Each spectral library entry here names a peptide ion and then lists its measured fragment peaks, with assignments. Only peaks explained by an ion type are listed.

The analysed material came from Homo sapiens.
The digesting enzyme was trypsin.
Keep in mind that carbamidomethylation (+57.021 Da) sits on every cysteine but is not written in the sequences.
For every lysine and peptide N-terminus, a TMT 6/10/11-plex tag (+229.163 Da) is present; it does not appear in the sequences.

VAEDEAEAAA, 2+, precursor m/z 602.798
(773.388,100) = b5;
(844.424,60) = b6;
(644.345,56) = b4;
(230.170,33) = whole tag;
(143.081,21) = y2-H2O;
(161.092,19) = y2;
(529.317,16) = b3;
(973.465,16) = b7;
(329.238,9) = b1;
(745.392,7) = a5
Confidence: 0.99